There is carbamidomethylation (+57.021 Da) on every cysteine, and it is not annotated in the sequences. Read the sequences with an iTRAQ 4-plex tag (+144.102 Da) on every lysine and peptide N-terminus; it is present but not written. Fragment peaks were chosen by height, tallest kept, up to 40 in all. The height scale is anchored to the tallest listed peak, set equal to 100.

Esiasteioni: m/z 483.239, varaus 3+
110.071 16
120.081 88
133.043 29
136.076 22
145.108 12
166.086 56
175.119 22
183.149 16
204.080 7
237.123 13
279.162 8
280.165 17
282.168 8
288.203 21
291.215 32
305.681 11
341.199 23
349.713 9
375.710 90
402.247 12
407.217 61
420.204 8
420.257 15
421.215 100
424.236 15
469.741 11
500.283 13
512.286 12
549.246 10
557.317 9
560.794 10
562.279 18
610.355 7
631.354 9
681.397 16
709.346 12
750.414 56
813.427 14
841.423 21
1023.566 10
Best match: RHTAACPLCAF
Confidence in the match: confident
Mods: only the fixed ones | Theoretical neutral mass: 1446.6982 Da | Intensity explained: 46% | Bond coverage: 6 of 10 | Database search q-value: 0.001 | Taxon: Mus musculus | Residues whose order the peaks leave open: R1-A4, L8-C9
Assigned peaks:
| m/z | ion |
|---|---|
| 166.086 | y1 |
| 237.123 | y2 |
| 610.355 | b4 |
| 305.681 | b4^2+ |
| 681.397 | b5 |
| 341.199 | b5^2+ |
| 841.423 | b6 |
| 421.215 | b6^2+ |
| 469.741 | b7^2+ |
| 420.257 | b2-18 |
| 813.427 | a6 |
| 110.071 | immonium H |
| 120.081 | immonium F |
| 133.043 | immonium C(cam) |
| 145.108 | cleaved tag |

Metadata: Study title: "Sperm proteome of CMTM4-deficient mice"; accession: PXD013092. Species of origin: Mus musculus. Digestion enzyme: trypsin. Tandem mass spectra were obtained on Q Exactive.